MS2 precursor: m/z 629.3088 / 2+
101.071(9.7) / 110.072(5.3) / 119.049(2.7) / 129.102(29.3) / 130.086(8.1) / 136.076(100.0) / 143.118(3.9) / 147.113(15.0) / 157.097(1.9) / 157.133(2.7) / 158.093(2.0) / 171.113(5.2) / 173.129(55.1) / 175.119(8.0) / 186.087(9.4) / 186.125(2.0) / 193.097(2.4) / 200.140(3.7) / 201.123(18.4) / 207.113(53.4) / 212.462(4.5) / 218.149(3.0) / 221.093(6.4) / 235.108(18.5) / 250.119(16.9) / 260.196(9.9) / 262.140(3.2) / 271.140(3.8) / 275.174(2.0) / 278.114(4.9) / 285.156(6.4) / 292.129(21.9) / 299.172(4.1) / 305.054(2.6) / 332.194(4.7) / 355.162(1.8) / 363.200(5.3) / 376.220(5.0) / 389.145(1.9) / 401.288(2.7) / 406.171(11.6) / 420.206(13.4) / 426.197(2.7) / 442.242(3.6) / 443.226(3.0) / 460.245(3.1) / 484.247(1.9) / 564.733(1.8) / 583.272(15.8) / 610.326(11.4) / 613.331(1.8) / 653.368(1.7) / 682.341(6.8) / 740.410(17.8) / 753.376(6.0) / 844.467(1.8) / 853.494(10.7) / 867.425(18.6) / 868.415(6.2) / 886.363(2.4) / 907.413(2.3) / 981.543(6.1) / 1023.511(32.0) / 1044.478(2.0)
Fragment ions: 147.113: y1; 262.140: y2; 420.206: y4; 583.272: y5; 682.341: y6; 753.376: y7; 867.425: y8; 1023.511: y10; 235.108: b2; 292.129: b3; 129.102: y1-H2O; 130.086: y1-NH3; 207.113: a2; 143.118: internal-AV-CO; 157.097: internal-GV; 158.093: internal-NA-CO; 171.113: internal-AV; 186.087: internal-NA; 193.097: internal-YG-CO; 221.093: internal-YG; 271.140: internal-GVN; 285.156: internal-VNA; 136.076: immonium Y
Sequences that fit:
#1 AYGVNAVYGTDK, 0.99
Chemical formula: C56H84N14O19; Theoretical neutral mass: 1256.6037 Da; Precursor error: -0.5 ppm; Cleavages seen: 9 of 11; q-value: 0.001; Protein match: NAD-dependent malic enzyme 1 (mleA, P54572); Organism: Bacillus subtilis; Neutral mass: 1256.603 Da; Termini: one end was not made by the enzyme

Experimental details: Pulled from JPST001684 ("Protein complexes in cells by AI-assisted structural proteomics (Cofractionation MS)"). Organism: Bacillus subtilis subsp. subtilis str. 168. The digesting enzyme was trypsin. Acquisition was done on Q Exactive.